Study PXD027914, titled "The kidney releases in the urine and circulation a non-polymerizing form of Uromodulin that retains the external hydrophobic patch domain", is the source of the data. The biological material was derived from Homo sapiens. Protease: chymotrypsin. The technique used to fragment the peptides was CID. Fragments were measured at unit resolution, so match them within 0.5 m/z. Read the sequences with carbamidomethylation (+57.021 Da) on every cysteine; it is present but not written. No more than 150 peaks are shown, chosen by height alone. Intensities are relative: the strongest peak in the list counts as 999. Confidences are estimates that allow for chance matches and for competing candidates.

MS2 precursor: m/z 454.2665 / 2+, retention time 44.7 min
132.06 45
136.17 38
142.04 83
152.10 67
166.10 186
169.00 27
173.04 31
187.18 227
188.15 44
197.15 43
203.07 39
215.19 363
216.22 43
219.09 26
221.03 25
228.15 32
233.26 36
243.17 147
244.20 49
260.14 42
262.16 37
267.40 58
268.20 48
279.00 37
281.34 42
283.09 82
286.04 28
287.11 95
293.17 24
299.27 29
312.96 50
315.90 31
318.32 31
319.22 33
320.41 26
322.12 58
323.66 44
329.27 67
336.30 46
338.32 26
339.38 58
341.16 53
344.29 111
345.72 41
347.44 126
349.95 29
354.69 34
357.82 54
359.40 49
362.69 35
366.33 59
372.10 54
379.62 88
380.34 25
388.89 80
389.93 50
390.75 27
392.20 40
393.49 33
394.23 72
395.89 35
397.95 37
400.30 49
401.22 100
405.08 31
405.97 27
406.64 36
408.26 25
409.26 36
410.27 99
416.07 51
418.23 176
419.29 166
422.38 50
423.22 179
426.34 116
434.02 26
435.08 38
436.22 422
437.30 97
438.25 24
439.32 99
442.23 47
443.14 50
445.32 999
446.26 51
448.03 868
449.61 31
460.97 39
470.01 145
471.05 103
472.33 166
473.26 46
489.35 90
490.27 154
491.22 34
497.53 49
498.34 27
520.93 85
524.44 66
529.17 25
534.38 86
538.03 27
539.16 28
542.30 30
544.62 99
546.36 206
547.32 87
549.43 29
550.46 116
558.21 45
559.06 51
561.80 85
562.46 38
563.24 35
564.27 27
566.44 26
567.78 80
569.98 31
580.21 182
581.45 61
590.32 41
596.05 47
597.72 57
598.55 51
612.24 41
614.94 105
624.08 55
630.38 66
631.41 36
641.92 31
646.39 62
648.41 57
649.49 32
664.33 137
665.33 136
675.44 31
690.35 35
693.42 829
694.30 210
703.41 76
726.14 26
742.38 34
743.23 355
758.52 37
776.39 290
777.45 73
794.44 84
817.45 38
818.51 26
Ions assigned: 132.06 (y(1)), 260.14 (y(2)), 418.23 (y(4)), 489.35 (y(5)), 546.36 (y(6)), 693.42 (y(7)), 347.44 (y(7)^2+), 794.44 (y(8)), 215.19 (b(2)), 490.27 (b(5)), 648.41 (b(7)), 776.39 (b(8)), 243.17 (y(2)-17), 400.30 (y(4)-18), 675.44 (y(7)-18), 197.15 (b(2)-18), 630.38 (b(7)-18), 187.18 (a(2)), 344.29 (y(3)-17 or b(3)-18), 401.22 (b(4)-18 or y(4)-17), 472.33 (b(5)-18 or y(5)-17), 445.32 (parent-18^2+), 491.22 (b(5) isotope), 649.49 (b(7) isotope), 694.30 (y(7) isotope)
Rank 1: LTFGAGTKL (65%) or ITFGAGTKL (35%)
Mass alone cannot separate the I and L versions.